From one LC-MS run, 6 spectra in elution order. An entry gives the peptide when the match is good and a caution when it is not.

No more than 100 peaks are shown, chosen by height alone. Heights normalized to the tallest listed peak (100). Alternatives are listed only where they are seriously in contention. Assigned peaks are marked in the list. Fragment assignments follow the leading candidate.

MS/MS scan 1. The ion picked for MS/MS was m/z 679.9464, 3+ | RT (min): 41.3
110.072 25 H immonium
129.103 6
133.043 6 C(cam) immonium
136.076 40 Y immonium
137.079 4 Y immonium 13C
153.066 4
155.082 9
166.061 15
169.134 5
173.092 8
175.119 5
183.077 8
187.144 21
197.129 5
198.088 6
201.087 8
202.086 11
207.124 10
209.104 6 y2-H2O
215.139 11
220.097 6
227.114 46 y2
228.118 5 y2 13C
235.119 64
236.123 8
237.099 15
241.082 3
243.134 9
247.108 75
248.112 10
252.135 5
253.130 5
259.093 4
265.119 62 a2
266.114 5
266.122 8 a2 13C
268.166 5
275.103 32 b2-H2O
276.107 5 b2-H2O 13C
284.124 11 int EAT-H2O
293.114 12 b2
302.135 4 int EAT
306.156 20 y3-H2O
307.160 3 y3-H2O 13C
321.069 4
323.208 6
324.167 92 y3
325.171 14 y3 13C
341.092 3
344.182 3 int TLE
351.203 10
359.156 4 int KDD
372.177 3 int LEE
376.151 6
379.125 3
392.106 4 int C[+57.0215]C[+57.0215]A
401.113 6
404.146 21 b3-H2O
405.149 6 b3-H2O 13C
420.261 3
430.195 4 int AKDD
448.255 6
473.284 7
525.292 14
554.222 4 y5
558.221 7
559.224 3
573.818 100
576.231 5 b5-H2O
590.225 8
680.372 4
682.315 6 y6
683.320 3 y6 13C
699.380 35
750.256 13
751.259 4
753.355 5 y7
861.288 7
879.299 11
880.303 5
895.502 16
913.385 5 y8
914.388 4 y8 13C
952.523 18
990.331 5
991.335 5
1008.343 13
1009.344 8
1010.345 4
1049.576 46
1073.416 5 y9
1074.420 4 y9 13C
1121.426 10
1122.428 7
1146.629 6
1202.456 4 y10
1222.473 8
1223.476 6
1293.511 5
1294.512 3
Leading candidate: EYEATLEEC[+57.0215]C[+57.0215]AKDDPHA (0.99)
PTMs: carbamidomethylation on C9 and carbamidomethylation on C10 | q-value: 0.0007 | Cleavage: one end was not made by the enzyme

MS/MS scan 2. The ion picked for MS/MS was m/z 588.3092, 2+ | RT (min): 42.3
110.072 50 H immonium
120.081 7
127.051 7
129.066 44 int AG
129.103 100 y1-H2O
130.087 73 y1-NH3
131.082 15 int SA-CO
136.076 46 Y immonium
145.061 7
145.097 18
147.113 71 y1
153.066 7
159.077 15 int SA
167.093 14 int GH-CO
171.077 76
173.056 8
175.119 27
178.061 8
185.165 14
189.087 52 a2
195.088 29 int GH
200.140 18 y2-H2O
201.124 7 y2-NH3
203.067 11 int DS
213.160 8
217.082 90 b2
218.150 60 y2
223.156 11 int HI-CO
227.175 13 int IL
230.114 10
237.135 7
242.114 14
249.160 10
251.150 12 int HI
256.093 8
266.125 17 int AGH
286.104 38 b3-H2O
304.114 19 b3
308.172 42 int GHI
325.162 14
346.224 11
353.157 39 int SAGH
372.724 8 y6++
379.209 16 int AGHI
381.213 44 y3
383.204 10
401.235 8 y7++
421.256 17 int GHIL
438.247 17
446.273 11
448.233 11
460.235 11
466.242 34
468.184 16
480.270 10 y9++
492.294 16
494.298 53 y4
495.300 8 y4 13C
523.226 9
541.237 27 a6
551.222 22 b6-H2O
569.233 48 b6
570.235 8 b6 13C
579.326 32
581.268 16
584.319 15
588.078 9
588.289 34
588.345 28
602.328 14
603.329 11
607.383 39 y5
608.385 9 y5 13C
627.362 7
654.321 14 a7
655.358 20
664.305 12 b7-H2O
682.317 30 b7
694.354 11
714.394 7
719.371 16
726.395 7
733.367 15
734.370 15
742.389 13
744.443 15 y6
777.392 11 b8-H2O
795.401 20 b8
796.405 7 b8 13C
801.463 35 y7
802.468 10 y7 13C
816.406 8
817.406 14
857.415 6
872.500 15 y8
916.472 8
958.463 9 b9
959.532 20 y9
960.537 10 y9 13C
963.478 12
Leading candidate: TDSAGHILYAK (0.99)
PTMs: none | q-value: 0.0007 | Cleavage: one end was not made by the enzyme

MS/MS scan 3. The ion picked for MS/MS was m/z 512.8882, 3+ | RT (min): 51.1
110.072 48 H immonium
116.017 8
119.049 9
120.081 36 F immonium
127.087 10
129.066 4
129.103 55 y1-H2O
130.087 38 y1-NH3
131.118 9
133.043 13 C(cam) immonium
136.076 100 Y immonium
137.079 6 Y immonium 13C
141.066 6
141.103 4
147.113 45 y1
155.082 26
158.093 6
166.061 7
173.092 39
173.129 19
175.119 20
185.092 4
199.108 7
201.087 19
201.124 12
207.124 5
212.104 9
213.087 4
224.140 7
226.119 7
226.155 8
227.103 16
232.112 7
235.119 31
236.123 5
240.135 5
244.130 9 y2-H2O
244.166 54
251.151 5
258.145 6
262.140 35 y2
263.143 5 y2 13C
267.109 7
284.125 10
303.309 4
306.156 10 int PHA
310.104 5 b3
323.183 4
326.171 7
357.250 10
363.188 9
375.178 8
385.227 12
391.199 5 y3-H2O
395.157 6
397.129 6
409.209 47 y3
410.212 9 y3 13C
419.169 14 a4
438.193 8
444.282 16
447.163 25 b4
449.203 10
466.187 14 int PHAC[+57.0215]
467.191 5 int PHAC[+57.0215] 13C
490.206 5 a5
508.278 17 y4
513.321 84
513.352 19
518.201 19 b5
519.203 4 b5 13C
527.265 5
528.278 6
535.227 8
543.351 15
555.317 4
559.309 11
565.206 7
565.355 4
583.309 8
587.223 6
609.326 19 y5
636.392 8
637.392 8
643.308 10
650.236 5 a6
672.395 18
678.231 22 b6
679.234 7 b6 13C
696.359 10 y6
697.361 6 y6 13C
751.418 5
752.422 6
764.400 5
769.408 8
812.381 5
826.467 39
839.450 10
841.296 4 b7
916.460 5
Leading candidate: D[-18.0106]DPHAC[+57.0215]YSTVFDK (0.45) / DD[-18.0106]PHAC[+57.0215]YSTVFDK (0.45)
Positional isomers that this scan does not fully resolve.

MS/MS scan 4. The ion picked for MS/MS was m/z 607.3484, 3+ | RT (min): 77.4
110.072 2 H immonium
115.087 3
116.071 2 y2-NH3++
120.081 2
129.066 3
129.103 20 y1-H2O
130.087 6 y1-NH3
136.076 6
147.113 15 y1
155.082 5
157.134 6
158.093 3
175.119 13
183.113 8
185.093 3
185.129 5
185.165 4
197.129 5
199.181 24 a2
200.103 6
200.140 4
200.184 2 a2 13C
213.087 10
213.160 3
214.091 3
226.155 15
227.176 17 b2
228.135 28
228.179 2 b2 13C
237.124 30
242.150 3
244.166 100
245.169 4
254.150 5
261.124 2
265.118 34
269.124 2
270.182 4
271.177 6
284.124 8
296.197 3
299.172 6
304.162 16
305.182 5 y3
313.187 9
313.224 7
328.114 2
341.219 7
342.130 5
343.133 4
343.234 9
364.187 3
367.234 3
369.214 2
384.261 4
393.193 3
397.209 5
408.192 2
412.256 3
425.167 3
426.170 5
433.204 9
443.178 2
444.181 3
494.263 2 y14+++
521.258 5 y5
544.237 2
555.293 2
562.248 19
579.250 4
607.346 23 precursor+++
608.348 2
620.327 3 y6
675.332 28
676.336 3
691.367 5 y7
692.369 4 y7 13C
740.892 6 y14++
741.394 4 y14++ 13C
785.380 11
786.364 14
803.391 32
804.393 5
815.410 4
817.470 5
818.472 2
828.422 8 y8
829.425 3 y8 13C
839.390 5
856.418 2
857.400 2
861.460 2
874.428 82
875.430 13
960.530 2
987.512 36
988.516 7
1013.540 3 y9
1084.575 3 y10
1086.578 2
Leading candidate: LLLPGELAK[+57.0215]HAVSEGTK (0.40)

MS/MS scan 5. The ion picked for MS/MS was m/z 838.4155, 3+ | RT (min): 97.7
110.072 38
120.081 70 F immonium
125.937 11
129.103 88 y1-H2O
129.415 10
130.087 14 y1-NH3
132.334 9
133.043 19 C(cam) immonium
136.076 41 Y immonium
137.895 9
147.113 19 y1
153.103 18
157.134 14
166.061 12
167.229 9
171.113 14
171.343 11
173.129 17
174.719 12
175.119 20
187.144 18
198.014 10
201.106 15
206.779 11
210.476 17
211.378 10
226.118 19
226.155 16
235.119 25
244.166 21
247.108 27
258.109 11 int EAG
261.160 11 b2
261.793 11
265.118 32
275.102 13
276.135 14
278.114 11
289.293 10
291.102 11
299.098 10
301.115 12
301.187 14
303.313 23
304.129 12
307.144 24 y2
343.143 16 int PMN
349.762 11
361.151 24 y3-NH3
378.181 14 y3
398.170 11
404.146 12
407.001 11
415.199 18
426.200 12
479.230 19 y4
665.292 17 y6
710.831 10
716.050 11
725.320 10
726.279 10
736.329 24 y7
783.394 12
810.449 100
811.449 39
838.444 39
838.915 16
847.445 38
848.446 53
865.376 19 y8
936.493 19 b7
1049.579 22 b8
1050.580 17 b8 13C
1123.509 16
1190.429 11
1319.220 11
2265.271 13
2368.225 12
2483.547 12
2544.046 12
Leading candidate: LFNYNK[+57.0215]VLPMNTGVEAGETAC[+57.0215]K (0.20) / [+57.0215]-LFNYNKVLPMNTGVEAGETAC[+57.0215]K (0.20)
Positional isomers that this scan does not fully resolve.

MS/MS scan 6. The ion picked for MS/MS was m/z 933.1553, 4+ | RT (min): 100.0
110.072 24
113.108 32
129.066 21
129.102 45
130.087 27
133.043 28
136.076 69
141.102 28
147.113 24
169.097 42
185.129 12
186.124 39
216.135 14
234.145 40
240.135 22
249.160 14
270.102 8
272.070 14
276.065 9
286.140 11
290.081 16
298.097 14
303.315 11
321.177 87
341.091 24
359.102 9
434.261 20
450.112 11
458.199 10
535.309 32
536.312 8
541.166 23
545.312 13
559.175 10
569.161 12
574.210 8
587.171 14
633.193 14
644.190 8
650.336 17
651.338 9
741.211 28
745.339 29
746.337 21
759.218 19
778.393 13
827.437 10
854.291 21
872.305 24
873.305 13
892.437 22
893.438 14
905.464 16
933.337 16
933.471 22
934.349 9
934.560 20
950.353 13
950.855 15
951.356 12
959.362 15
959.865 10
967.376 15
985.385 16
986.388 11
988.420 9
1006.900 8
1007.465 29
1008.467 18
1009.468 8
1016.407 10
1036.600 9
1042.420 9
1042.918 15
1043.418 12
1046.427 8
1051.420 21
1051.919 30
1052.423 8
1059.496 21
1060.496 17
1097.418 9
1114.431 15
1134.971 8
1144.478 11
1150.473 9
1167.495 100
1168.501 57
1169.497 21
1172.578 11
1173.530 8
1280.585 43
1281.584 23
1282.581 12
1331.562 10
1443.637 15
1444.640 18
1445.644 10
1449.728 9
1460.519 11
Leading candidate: unassigned

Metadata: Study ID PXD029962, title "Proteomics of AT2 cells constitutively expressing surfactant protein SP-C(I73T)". Sample source (organism): Mus musculus. Proteomic comparison of isolated lung alveolar type 2 cells from postnatal day 21 mice. Mice carry the surfactant protein C I73T knock-in mutation, with or without AT2-specific Emc3 deletion, and are compared with controls. The aim is to see how Emc3 loss changes the proteome altered by the mutation. The peptides result from digestion with trypsin. Mass spectrometer: Q Exactive HF. Fragmentation method: HCD.